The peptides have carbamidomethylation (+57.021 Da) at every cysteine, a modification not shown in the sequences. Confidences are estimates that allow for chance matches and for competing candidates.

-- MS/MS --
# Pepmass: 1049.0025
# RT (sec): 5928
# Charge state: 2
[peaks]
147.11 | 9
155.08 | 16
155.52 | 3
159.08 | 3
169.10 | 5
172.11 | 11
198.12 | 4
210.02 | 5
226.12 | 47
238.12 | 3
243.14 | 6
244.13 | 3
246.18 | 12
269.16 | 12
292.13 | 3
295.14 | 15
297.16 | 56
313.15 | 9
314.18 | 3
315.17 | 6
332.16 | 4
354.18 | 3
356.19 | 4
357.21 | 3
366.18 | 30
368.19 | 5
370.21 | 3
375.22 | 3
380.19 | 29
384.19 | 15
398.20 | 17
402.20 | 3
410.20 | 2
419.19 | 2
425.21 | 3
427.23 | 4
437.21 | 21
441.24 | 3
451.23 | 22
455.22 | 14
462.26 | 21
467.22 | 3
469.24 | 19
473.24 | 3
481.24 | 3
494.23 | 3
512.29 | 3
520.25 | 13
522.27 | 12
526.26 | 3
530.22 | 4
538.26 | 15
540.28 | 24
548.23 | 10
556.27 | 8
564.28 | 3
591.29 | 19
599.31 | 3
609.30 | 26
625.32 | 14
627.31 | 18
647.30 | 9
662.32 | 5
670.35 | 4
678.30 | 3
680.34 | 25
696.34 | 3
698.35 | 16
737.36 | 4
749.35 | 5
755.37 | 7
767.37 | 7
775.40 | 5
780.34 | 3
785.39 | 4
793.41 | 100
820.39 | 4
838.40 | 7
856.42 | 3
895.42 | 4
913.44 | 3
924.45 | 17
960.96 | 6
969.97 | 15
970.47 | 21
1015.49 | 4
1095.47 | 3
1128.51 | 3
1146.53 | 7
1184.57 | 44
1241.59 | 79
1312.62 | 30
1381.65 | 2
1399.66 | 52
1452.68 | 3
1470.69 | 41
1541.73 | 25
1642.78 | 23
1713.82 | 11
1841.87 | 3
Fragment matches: y1 = 147.11, y2 = 246.18, y3 = 375.22, y4 = 462.26, y5 = 625.32, y7 = 793.41, y8 = 924.45, y10 = 1184.57, y11 = 1241.59, y12 = 1312.62, y13 = 1399.66, y14 = 1470.69, y15 = 1541.73, y16 = 1642.78, y17 = 1713.82, y19 = 1841.87, y20²⁺ = 969.97, b2 = 159.08, b4 = 313.15, b5 = 384.19, b6 = 455.22, b7 = 556.27, b8 = 627.31, b9 = 698.35, b10 = 785.39, b11 = 856.42, b12 = 913.44, y3-H2O = 357.21, y7-H2O = 775.40, y13-H2O = 1381.65, y14-H2O = 1452.68, y20-H2O²⁺ = 960.96, b3-H2O = 238.12, b4-H2O = 295.14, b5-H2O = 366.18, b6-H2O = 437.21, b7-H2O = 538.26, b8-H2O = 609.30, b9-H2O = 680.34, b10-H2O = 767.37, b11-H2O = 838.40, b12-H2O = 895.42, a5 = 356.19, a6 = 427.23, a9 = 670.35, internal PG = 155.08, internal AP = 169.10, internal APG = 226.12, internal AAT = 244.13, internal APGA = 297.16, internal AATA = 315.17, internal PAY = 332.16, internal PGAAT = 398.20, internal PAYS = 419.19, internal PGAATA = 469.24, internal PAYSE = 548.23, internal PAYSEV = 647.30, y20²⁺ M+1 = 970.47
Peptide: SAPGAATAASAGPYMPAYSEVK
Probability: 99%
Monoisotopic mass: 2095.9885 Da
Mass error: +0.9 ppm
Matched intensity: 79%
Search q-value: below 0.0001
Source protein: AMP-dependent synthetase/ligase domain-containing protein (LtaPh_3006500, A0A640KM09)
Position in protein: 34-55
Measured neutral mass: 2095.990 Da
Residues whose order the peaks leave open: S1-A2, P13-Y14, P16-A17

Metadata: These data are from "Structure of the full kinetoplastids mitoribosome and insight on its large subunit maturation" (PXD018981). Species listed for the study: Leishmania tarentolae and Trypanosoma cruzi cruzi. Digest: trypsin. Acquisition: HCD on Q Exactive.